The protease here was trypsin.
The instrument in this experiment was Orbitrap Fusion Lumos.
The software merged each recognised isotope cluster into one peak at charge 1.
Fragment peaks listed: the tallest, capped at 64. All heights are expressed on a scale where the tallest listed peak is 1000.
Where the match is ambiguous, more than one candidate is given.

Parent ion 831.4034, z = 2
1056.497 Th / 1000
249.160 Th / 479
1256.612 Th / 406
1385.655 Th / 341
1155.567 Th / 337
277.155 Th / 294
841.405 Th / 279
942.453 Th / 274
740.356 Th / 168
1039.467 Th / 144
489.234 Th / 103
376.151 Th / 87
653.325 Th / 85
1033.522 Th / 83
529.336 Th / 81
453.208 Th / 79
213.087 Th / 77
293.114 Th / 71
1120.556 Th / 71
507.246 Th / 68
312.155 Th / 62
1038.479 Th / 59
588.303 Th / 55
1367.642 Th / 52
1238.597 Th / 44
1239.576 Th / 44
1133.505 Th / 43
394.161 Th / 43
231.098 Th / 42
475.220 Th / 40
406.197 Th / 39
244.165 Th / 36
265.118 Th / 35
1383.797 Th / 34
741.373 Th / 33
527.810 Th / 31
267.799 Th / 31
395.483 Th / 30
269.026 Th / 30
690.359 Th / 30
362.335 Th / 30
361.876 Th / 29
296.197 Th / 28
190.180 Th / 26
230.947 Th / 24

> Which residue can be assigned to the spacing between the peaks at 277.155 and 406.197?
The peaks are 129.042 apart, matching glutamate (E) with residue mass 129.043.

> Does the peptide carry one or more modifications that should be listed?
Modifications to report: none.

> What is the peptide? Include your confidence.
#1 LYETVNTTSSIYDR	confident, 99%

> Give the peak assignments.
m/z 453.208: y3
m/z 653.325: y5
m/z 740.356: y6
m/z 841.405: y7
m/z 942.453: y8
m/z 1056.497: y9
m/z 1155.567: y10
m/z 1256.612: y11
m/z 1385.655: y12
m/z 277.155: b2
m/z 406.197: b3
m/z 507.246: b4
m/z 1038.479: y9-H2O
m/z 1039.467: y9-NH3
m/z 1238.597: y11-H2O
m/z 1239.576: y11-NH3
m/z 1367.642: y12-H2O
m/z 489.234: b4-H2O
m/z 588.303: b5-H2O
m/z 249.160: a2
m/z 213.087: internal ET-H2O
m/z 231.098: internal ET
m/z 265.118: internal YE-CO
m/z 293.114: internal YE
m/z 376.151: internal YET-H2O
m/z 394.161: internal YET